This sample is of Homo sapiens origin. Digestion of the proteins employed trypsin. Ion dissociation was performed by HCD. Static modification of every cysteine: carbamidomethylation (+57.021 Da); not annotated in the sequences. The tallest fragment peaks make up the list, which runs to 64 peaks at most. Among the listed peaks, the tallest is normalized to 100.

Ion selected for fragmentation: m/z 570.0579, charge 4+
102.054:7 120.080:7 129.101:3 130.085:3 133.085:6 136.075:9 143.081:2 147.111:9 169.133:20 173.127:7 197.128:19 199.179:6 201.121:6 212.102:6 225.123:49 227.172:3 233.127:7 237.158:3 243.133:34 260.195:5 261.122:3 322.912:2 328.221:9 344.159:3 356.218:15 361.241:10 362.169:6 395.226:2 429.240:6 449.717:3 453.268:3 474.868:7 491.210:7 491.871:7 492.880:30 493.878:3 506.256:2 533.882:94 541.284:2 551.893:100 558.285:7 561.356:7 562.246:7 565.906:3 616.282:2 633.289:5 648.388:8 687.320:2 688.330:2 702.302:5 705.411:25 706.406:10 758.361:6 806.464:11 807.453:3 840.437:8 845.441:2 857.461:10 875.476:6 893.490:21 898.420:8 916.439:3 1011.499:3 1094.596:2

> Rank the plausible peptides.
(+42.01)-SLLPVPYTEAASLSTGSTVTIK (99%)

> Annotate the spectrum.
102.054 = a1 | 129.101 = y1-H2O | 130.085 = y1-NH3 | 136.075 = imm. Y | 147.111 = y1 | 225.123 = b2-H2O | 243.133 = b2 | 260.195 = y2 | 328.221 = a3 | 344.159 = internal PYT-H2O | 356.218 = b3 | 361.241 = y3 | 362.169 = internal PYT | 453.268 = b4 | 491.210 = internal PYTE | 558.285 = internal PVPYT | 561.356 = y5 | 562.246 = internal PYTEA | 633.289 = internal PYTEAA | 648.388 = y6 | 705.411 = y7 | 806.464 = y8 | 875.476 = y9-H2O | 893.490 = y9

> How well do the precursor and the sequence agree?
The calculated value is m/z 570.0611, and the resulting error is -5.5 ppm.

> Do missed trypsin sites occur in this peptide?
Zero missed sites.

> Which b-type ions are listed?
b2, b3 and b4.